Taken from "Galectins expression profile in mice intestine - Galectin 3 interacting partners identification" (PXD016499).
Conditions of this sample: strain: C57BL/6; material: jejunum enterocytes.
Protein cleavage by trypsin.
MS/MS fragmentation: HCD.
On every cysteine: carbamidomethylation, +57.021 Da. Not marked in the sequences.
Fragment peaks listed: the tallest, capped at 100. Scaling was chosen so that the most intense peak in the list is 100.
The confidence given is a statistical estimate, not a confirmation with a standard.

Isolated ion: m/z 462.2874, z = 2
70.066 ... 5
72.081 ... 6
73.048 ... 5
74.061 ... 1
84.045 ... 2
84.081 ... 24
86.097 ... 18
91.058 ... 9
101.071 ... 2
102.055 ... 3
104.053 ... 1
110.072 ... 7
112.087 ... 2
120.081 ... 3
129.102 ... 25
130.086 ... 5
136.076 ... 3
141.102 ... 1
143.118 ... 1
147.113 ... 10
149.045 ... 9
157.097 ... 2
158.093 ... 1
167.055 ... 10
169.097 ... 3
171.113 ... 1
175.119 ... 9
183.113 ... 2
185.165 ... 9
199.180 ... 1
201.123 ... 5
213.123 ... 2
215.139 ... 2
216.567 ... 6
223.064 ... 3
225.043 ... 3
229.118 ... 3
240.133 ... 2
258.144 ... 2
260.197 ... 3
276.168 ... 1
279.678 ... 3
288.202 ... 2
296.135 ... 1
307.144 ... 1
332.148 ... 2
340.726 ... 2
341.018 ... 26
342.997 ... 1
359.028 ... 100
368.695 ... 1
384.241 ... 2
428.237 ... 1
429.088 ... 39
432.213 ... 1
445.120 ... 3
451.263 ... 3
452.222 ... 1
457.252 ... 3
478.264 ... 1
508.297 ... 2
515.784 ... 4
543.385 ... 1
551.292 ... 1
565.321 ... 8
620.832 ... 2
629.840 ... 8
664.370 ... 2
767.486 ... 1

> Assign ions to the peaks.
y1 at 147.113; y2 at 260.197; y5 at 543.385; y6²⁺ at 340.726; y7 at 767.486; y7²⁺ at 384.241; b2 at 157.097; b5 at 452.222; b6 at 551.292; b7 at 664.370; y1-NH3 at 130.086; a2 at 129.102; imm. V at 72.081; imm. K-NH3 at 84.081; imm. L/I at 86.097; imm. H at 110.072

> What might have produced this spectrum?
- GVSHAVLLK (confidence 0.99)